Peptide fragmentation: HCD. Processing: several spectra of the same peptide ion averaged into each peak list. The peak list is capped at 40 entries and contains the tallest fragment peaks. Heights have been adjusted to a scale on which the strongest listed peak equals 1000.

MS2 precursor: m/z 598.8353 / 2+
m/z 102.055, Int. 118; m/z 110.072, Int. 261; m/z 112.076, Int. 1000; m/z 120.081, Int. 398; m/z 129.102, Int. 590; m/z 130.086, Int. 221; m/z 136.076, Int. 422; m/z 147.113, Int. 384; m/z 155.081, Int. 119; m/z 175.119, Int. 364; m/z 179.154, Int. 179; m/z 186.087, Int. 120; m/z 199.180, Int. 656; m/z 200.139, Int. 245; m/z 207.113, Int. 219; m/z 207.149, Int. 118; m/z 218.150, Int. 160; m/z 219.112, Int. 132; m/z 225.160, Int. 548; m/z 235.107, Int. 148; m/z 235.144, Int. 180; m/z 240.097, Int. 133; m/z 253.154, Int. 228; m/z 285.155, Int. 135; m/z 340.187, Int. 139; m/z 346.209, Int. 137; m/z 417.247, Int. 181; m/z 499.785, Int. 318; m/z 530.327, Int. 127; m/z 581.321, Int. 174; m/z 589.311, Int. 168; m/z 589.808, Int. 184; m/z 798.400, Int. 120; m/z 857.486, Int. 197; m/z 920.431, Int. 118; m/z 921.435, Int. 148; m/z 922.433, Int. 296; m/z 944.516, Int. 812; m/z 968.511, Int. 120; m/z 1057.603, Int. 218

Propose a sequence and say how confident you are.
(+42.01)-PLSAQQLAAQK - secure, 98%

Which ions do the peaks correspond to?
112.076: a1 | 129.102: y1-H2O | 130.086: y1-NH3 | 147.113: y1 | 225.160: a2 | 235.144: b2-H2O | 253.154: b2 | 340.187: b3 | 346.209: y3 | 417.247: y4 | 530.327: y5 | 857.486: y8 | 944.516: y9 | 1057.603: y10